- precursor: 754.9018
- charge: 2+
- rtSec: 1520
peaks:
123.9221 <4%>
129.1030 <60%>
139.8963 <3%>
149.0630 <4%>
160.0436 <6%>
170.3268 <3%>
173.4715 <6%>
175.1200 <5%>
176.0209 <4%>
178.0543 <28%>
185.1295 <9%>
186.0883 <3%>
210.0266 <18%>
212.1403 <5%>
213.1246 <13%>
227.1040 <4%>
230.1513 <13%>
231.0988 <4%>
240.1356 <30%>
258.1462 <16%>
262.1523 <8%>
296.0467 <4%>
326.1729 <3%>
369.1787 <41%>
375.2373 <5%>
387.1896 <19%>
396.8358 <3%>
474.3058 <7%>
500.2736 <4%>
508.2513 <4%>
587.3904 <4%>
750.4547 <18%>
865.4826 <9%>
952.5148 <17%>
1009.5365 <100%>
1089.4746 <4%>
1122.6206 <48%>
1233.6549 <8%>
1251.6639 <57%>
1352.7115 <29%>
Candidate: (cam)-VTEIGSDYIVISR - moderate, 75%
Labelled peaks:
a1+ 129.1030
y1+ 175.1200
a2+ 230.1513
internal-TE 231.0988
b2-H2O+ 240.1356
b2+ 258.1462
y2+ 262.1523
b3-H2O+ 369.1787
y3+ 375.2373
b3+ 387.1896
y4+ 474.3058
b4+ 500.2736
y5+ 587.3904
y6+ 750.4547
y7+ 865.4826
y8+ 952.5148
y9+ 1009.5365
y10+ 1122.6206
y11-H2O+ 1233.6549
y11+ 1251.6639
y12+ 1352.7115

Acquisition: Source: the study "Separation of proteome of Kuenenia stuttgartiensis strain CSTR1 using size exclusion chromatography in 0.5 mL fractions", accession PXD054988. Species of origin: Candidatus Kuenenia stuttgartensis. Conditions of this sample: run type: fraction series; strain: CSTR1; material: cell extract; extract: size exclusion fraction F17 (0.5 mL); fraction: F17. Enzyme used for proteolysis: trypsin. Instrument = Orbitrap Fusion; fragmentation = HCD.